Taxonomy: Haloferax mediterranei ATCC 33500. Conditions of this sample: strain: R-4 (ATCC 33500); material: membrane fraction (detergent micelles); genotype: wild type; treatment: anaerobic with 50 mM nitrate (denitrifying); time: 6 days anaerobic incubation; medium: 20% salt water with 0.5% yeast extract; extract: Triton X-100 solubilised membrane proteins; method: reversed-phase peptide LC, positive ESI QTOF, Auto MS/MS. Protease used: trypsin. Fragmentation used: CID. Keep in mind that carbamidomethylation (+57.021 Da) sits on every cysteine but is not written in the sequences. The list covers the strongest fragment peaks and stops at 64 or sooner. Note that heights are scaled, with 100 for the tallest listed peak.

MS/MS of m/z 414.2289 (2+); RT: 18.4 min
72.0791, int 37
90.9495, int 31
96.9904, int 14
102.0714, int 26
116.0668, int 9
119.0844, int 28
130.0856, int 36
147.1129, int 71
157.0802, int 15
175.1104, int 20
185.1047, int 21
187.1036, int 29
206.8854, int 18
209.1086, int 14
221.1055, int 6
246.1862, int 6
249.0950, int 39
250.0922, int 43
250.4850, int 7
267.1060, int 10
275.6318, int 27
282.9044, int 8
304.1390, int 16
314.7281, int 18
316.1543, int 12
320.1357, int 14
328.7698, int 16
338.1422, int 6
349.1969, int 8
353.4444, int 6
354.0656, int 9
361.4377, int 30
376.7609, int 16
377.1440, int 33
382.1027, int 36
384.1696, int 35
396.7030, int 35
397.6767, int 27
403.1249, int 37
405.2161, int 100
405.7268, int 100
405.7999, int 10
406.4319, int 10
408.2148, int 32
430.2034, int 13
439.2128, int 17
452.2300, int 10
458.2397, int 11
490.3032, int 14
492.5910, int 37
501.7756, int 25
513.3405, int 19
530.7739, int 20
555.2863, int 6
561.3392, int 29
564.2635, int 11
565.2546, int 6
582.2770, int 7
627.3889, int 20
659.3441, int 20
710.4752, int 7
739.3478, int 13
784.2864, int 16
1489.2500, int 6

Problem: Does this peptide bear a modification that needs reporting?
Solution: No, none to report.

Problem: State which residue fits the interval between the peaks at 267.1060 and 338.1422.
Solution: For a gap of 71.0362, the match is alanine (A), with residue mass 71.0371.

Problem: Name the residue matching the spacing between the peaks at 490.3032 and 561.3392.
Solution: They sit 71.0360 apart, and that matches alanine (A) (residue mass 71.0371).

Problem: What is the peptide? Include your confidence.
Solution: EHALMVK
ID confidence: 98%
Not ruled out: none found

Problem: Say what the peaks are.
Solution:
y1	147.1129
y4	490.3032
y5	561.3392
b2	267.1060
b3	338.1422
b5	582.2770
y1-NH3	130.0856
b2-H2O	249.0950
b3-H2O	320.1357
b5-H2O	564.2635
prec-H2O²⁺	405.2161
immonium V	72.0791

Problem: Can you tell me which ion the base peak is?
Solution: The signal at m/z 405.2161 is annotated prec-H2O²⁺: the whole peptide after loss of water.